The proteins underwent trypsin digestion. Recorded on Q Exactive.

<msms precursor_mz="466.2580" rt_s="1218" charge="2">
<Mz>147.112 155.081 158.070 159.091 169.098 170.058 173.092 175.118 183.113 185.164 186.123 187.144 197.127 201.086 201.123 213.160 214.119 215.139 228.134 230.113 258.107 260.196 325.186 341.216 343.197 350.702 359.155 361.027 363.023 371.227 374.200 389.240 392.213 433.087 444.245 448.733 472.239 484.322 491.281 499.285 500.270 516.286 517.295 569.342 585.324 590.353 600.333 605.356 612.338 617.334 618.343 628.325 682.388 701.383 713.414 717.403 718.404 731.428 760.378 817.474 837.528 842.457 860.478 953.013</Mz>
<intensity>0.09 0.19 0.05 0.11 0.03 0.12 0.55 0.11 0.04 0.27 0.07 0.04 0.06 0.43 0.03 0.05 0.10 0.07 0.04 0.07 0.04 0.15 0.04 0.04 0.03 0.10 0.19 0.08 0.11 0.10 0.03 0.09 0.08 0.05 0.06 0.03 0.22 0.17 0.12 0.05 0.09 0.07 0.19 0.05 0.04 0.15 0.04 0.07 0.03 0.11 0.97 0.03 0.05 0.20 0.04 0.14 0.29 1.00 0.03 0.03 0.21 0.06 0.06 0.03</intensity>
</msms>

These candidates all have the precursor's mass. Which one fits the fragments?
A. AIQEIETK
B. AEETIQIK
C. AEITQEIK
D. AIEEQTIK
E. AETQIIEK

The answer is C. The number of matched b and y ions is 3 for A, 5 for B, 7 for C, 5 for D and 5 for E.

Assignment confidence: 99%
Identified fragments:
147.112 → y1
173.092 → a2
187.144 → IT-CO internal
197.127 → IT-H2O internal
201.086 → b2
215.139 → IT internal
230.113 → TQ internal
258.107 → QE internal
260.196 → y2
325.186 → ITQ-H2O internal
343.197 → ITQ internal
359.155 → TQE internal
371.227 → y3-H2O
389.240 → y3
472.239 → EITQ internal
499.285 → y4-H2O
500.270 → y4-NH3
517.295 → y4
600.333 → y5-H2O
618.343 → y5
713.414 → y6-H2O
731.428 → y6
842.457 → y7-H2O